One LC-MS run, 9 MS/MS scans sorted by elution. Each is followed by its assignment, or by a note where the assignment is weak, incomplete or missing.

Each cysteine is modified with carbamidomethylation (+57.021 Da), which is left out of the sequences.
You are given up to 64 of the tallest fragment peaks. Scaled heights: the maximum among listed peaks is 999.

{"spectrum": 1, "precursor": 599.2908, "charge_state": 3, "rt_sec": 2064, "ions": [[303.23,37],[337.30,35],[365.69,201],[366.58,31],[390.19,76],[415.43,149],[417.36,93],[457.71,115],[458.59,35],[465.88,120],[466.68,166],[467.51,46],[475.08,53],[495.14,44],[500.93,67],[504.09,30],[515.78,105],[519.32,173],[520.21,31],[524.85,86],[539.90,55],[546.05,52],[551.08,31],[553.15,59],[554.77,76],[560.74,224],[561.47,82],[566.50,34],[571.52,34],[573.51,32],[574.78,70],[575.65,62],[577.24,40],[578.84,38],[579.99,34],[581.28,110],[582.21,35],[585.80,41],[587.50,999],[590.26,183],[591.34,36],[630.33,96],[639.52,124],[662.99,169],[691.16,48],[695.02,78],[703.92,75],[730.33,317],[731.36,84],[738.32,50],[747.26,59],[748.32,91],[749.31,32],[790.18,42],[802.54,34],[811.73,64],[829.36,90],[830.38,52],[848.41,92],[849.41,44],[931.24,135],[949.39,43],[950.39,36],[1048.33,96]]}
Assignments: 303.23 (y2) | 390.19 (y3) | 519.32 (y4) | 590.26 (y5) | 748.32 (y7) | 848.41 (b8) | 949.39 (b9) | 524.85 (b10^2) | 639.52 (b13^2) | 703.92 (b14^2) | 730.33 (y7-H2O) | 829.36 (y8-H2O) | 465.88 (y9-H2O^2) | 515.78 (b10-H2O^2) | 554.77 (b12-H3PO4^2) | 630.33 (b13-H2O^2) | 520.21 (y4 13C) | 591.34 (y5 13C) | 731.36 (y7-H2O 13C) | 749.31 (y7 13C) | 849.41 (b8 13C)
Call: KASSPS[Phospho]PLTVGTAESQR
Confidence in the match: 45%
Competing matches: KASS[Phospho]PSPLTVGTAESQR (prob. 40%); KAS[Phospho]SPSPLTVGTAESQR (prob. 10%)
From protein: mRNA-decapping enzyme 1A (Dcp1a, Q91YD3)

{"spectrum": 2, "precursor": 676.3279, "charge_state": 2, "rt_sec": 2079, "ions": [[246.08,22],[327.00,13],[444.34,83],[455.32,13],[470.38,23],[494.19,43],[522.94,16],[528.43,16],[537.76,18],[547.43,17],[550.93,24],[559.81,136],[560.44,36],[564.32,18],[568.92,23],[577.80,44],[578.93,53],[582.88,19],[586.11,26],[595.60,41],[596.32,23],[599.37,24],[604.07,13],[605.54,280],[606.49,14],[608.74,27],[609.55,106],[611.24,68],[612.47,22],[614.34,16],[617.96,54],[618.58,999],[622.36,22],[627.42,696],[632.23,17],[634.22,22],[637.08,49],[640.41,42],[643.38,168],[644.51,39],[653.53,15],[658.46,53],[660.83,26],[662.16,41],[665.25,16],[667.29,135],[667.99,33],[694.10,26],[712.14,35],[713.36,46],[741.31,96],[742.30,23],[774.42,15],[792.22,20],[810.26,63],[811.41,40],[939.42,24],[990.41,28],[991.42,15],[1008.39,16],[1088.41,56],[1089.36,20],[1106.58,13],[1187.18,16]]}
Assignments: 246.08 (y2) | 444.34 (y4) | 611.24 (y5) | 939.42 (y8) | 470.38 (y8^2) | 640.41 (b6) | 741.31 (b7) | 614.34 (y6-H3PO4) | 622.36 (b6-H2O) | 810.26 (b8-H3PO4) | 1088.41 (b10-H2O) | 627.42 (p-H3PO4^2) | 667.29 (p-H2O^2) | 742.30 (b7 13C)
Call: [Gln->pyro-Glu]-QSVDKVTS[Phospho]PTKV
Confidence in the match: 95%
Modifications: cyclisation to pyroglutamate on the N-terminus and phosphorylation on S8
Elemental formula: C55H95N14O23P
Monoisotopic mass: 1350.6432 Da
Backbone bonds with an ion: 5 of 11
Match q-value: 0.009
From protein: Caldesmon 1 (Cald1, E9QA15)

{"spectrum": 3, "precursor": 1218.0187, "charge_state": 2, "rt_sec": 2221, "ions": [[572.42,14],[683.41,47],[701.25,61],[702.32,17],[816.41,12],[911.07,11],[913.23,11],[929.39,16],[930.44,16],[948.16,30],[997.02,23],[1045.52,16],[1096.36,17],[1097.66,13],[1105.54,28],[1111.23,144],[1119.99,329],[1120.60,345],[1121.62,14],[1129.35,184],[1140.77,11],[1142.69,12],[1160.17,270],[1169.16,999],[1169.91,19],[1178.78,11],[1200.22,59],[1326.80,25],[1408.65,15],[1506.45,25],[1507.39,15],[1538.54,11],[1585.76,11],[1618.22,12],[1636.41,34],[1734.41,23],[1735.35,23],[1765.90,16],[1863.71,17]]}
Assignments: 701.25 (y6) | 929.39 (y8) | 1326.80 (y12) | 1506.45 (b14) | 1734.41 (b16) | 683.41 (y6-H2O) | 997.02 (y18-H3PO4^2) | 1636.41 (b16-H3PO4) | 1169.16 (p-H3PO4^2) | 702.32 (y6 13C) | 1507.39 (b14 13C) | 1735.35 (b16 13C)
Call: GSAEGS[Phospho]S[Phospho]DEEGKLVIDEPAKEK
Confidence in the match: 60%
Competing matches: GS[Phospho]AEGSS[Phospho]DEEGKLVIDEPAKEK (prob. 15%); GS[Phospho]AEGS[Phospho]SDEEGKLVIDEPAKEK (prob. 15%)
From protein: Hepatoma-derived growth factor (Hdgf, P51859)

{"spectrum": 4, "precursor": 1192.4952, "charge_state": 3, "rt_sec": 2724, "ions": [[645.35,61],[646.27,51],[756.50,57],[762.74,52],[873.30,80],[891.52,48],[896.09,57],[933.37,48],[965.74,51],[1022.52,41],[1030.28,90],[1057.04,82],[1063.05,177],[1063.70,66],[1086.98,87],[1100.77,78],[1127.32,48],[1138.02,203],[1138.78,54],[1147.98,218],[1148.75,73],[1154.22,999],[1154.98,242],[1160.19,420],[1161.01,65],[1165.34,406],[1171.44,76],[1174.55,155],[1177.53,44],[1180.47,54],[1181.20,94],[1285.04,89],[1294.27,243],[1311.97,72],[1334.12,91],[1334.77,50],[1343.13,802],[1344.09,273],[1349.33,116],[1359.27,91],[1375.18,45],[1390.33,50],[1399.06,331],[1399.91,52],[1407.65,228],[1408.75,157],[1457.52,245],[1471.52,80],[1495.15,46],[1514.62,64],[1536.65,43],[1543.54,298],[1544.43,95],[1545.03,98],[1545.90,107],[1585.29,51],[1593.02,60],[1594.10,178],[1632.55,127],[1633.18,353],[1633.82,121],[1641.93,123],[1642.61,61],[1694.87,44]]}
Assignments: 1022.52 (y9) | 1343.13 (y23^2) | 1407.65 (y24^2) | 1457.52 (y25^2) | 1514.62 (y26^2) | 1543.54 (y27^2) | 1594.10 (y28^2) | 1063.05 (y28^3) | 891.52 (b8) | 1641.93 (b29^2) | 1177.53 (y20-H2O^2) | 645.35 (b6-H2O) | 1471.52 (b26-H3PO4^2) | 1593.02 (b29-H3PO4^2) | 1294.27 (y23-H3PO4^2 or y22^2) | 1160.19 (p-H3PO4^3)
Call: EFITGDVEPTDAESAWHS[Phospho]ENEEEDKLAGDM[Oxidation]K
Confidence in the match: 40%
Competing matches: EFITGDVEPT[Phospho]DAESAWHSENEEEDKLAGDM[Oxidation]K (prob. 25%); EFITGDVEPTDAES[Phospho]AWHSENEEEDKLAGDM[Oxidation]K (prob. 20%)
From protein: Nucleosome assembly protein 1-like 4 (Nap1l4, Q78ZA7)

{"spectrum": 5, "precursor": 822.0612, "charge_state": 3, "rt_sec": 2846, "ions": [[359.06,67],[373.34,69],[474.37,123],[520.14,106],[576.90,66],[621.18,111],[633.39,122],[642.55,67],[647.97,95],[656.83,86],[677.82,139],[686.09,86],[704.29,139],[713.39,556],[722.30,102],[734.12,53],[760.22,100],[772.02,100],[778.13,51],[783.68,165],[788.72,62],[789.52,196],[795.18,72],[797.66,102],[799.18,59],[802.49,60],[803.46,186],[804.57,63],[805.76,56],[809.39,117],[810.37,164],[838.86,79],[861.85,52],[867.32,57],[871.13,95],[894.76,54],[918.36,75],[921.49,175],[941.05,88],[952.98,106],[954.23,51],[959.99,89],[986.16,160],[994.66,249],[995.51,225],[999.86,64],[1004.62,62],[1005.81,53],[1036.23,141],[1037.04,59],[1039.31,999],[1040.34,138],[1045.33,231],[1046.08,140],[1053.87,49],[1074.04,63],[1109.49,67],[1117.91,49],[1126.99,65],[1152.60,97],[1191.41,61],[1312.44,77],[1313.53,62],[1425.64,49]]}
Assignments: 1039.31 (y8) | 520.14 (y8^2) | 1152.60 (y9) | 576.90 (y9^2) | 797.66 (y14^2) | 656.83 (b16^2) | 1425.64 (b17) | 713.39 (b17^2) | 647.97 (b16-H2O^2) | 704.29 (b17-H2O^2) | 867.32 (b20-H3PO4^2) | 1004.62 (b22-H2O^2) | 633.39 (y5 or y10^2) | 789.52 (p-H3PO4^3) | 1040.34 (y8 13C)
Call: KSSAAAAAAAAAEGALLPQT[Phospho]PPS[Phospho]PR
Confidence in the match: 90%
Modifications: phosphorylation on T20 and phosphorylation on S23
Elemental formula: C99H168N30O39P2
Monoisotopic mass: 2463.1560 Da
Backbone bonds with an ion: 3 of 24
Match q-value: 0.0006
From protein: Ras-specific guanine nucleotide-releasing factor RalGPS2 (Ralgps2, Q9ERD6)

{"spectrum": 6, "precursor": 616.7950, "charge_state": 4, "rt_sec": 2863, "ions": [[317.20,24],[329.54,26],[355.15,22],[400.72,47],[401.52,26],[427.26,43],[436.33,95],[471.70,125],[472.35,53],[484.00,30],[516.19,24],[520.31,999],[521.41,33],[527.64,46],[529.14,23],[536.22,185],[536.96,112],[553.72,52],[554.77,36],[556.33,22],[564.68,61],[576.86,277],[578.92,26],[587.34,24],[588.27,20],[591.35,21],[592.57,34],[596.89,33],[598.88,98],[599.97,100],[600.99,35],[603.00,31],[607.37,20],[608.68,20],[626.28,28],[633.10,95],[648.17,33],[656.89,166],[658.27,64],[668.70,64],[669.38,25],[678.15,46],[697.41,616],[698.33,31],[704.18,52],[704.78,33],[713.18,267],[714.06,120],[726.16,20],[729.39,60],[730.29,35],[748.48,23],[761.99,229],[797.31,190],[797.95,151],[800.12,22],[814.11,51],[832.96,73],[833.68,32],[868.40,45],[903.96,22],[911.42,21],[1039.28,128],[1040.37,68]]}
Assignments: 633.10 (y5) | 814.11 (y6) | 1039.28 (y8) | 520.31 (y8^2) | 576.86 (y9^2) | 697.41 (y12^2) | 797.31 (y14^2) | 832.96 (y15^2) | 868.40 (y16^2) | 903.96 (y17^2) | 516.19 (b6) | 587.34 (b7) | 658.27 (b8) | 729.39 (b9) | 436.33 (b11^2) | 656.89 (b16^2) | 471.70 (b12^2 or y7^2) | 536.22 (y4 or b13^2) | 713.18 (b17^2 or y13-H3PO4^2) | 761.99 (y13^2 or b18^2) | 730.29 (b9 13C) | 1040.37 (y8 13C)
Call: KSSAAAAAAAAAEGALLPQT[Phospho]PPS[Phospho]PR
Confidence in the match: 99%
Modifications: phosphorylation on T20 and phosphorylation on S23
Elemental formula: C99H168N30O39P2
Monoisotopic mass: 2463.1560 Da
Backbone bonds with an ion: 11 of 24
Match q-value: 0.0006
From protein: Ras-specific guanine nucleotide-releasing factor RalGPS2 (Ralgps2, Q9ERD6)

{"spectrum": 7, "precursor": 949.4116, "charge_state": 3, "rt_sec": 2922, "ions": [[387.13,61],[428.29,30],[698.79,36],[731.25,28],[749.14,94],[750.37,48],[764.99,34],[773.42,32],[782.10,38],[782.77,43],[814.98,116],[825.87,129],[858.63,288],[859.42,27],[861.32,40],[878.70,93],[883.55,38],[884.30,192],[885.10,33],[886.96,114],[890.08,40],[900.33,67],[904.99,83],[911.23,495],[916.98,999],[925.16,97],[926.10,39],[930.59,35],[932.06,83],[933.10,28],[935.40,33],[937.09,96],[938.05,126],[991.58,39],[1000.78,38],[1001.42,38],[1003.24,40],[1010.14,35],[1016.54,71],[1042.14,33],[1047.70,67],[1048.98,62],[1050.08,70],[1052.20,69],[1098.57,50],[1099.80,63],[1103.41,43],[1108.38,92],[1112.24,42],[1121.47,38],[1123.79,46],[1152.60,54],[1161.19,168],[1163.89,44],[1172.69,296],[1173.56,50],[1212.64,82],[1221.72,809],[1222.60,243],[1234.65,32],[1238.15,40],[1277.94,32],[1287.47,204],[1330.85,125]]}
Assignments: 428.29 (y4) | 749.14 (y7) | 773.42 (y13^2) | 1016.54 (y17^2) | 1108.38 (y19^2) | 1221.72 (y21^2) | 1287.47 (y22^2) | 858.63 (y22^3) | 1330.85 (y23^2) | 731.25 (y7-H2O) | 1212.64 (y21-H2O^2) | 1238.15 (y22-H3PO4^2) | 825.87 (y22-H3PO4^3) | 1048.98 (b18-H3PO4^2) | 1161.19 (b20-H3PO4^2) | 814.98 (y21^3 or b7) | 916.98 (p-H3PO4^3)
Call: WSMPELAEVEENKKMS[Phospho]QPGS[Phospho]PSPK
Confidence in the match: 65%
Competing matches: WSMPELAEVEENKKMS[Phospho]QPGSPS[Phospho]PK (prob. 15%); WSMPELAEVEENKKMSQPGS[Phospho]PS[Phospho]PK (prob. 10%)
From protein: Chromodomain-helicase-DNA-binding protein 4 (Chd4, Q6PDQ2)

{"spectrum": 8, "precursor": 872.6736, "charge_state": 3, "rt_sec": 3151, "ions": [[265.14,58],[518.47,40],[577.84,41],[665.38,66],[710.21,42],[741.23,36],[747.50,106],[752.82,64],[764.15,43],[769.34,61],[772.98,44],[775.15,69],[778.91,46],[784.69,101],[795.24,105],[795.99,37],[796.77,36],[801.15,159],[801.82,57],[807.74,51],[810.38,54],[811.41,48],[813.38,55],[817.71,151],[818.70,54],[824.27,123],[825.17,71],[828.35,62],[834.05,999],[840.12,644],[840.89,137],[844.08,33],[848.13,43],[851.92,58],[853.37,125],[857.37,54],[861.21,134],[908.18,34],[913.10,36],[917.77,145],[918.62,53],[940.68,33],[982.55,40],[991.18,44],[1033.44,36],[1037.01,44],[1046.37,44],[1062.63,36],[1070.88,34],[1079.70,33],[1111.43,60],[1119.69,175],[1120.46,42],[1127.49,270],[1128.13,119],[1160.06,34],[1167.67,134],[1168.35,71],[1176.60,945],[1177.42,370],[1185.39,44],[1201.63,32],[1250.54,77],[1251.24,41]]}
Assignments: 265.14 (y2) | 982.55 (y8) | 1251.24 (y21^2) | 710.21 (b7) | 817.71 (b14^2) | 917.77 (b16^2) | 1046.37 (b18^2) | 1119.69 (b19^2) | 1176.60 (b20^2) | 784.69 (b20^3) | 834.05 (b21^3) | 1070.88 (b19-H3PO4^2) | 1127.49 (b20-H3PO4^2) | 1167.67 (b20-H2O^2) | 801.15 (b21-H3PO4^3) | 853.37 (b15^2 or b8-NH3) | 840.12 (p-H3PO4^3)
Call: DGHQGSKCS[Phospho]DS[Phospho]GEEAEKEFIFV
Confidence in the match: 45%
Competing matches: DGHQGS[Phospho]KCSDS[Phospho]GEEAEKEFIFV (prob. 35%); DGHQGS[Phospho]KCS[Phospho]DSGEEAEKEFIFV (prob. 20%)
From protein: F-actin-uncapping protein LRRC16A (Carmil1, Q6EDY6)

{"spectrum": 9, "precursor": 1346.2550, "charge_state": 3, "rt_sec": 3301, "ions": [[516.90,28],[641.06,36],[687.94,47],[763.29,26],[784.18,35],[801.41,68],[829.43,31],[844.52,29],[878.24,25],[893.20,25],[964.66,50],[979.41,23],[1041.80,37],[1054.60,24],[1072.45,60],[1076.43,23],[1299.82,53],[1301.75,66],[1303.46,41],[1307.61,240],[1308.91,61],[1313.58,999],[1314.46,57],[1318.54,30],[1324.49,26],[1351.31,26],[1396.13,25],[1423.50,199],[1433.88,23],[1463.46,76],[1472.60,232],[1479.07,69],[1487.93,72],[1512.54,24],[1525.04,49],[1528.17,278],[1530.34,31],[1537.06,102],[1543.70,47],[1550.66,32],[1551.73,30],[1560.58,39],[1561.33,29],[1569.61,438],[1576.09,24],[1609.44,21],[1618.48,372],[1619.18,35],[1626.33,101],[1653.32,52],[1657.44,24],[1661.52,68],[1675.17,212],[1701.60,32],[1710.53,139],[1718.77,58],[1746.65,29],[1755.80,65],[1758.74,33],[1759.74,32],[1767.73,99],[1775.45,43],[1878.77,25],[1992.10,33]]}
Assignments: 1543.70 (y12) | 1755.80 (y14) | 1472.60 (y23^2) | 1537.06 (y24^2) | 1618.48 (y25^2) | 1675.17 (y26^2) | 1710.53 (y27^2) | 1767.73 (y28^2) | 801.41 (b7) | 964.66 (b8) | 844.52 (y7-H3PO4) | 1072.45 (y9-H3PO4) | 1560.58 (y13-H3PO4) | 829.43 (y14-H3PO4^2) | 1324.49 (y21-H3PO4^2) | 1528.17 (y24-H2O^2) | 1569.61 (y25-H3PO4^2) | 1626.33 (y26-H3PO4^2) | 1718.77 (y28-H3PO4^2) | 1775.45 (y29-H3PO4^2) | 1313.58 (p-H3PO4^3)
Call: FEIINAIYEPTEEECEWKPDEEDEVS[Phospho]EELKEK
Confidence in the match: 99%
Modifications: phosphorylation on S26
Elemental formula: C173H259N38O69PS
Monoisotopic mass: 4035.7384 Da
Backbone bonds with an ion: 8 of 31
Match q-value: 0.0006
From protein: Nucleosome assembly protein 1-like 1 (Nap1l1, P28656)

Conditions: Organism(s): Mus musculus. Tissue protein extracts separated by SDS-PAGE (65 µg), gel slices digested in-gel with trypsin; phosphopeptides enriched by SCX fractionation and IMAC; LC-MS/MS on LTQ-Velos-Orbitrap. Conditions of this sample: run type: fraction series; material: testis; extract: phosphopeptides, SCX-IMAC enrichment; fraction: 9. Proteins were digested with trypsin. Fragmentation used: CID. Low-resolution MS/MS; allow 0.5 m/z on fragment masses.